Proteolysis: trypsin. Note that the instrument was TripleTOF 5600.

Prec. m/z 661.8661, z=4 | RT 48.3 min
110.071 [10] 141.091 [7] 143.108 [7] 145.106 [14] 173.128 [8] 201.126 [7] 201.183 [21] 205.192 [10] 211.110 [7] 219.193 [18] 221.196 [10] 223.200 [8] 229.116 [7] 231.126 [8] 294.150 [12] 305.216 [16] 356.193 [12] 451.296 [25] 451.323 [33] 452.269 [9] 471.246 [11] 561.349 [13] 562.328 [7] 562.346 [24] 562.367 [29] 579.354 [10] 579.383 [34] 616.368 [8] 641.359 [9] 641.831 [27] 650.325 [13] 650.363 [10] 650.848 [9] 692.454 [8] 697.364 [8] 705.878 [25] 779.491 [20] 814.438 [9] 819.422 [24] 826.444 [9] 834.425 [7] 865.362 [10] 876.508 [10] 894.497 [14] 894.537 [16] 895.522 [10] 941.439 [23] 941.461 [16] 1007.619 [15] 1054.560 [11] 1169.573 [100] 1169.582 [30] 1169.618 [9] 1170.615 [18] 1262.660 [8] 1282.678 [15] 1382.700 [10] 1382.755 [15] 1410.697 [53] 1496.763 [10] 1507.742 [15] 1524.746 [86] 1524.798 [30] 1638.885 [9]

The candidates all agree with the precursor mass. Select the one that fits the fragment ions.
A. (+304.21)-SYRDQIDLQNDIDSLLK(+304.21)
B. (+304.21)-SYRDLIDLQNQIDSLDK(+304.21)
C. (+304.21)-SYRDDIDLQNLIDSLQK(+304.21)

Option: C; peptide: (+304.21)-SYRDDIDLQNLIDSLQK(+304.21). Match counts for b and y ions: 2 for A, 2 for B and 15 for C.

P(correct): 0.99
What each peak is: {"y1": 451.323, "y2": 579.383, "y3": 692.454, "y4": 779.491, "y5": 894.537, "y6": 1007.619, "b4": 826.444, "b5": 941.461, "b6": 1054.560, "b7": 1169.573, "b8": 1282.678, "b8++": 641.831, "b9": 1410.697, "b10": 1524.746, "b11++": 819.422, "y2-NH3": 562.346, "y5-H2O": 876.508, "b10-NH3": 1507.742, "a10": 1496.763, "internal DI": 229.116, "internal LQN": 356.193}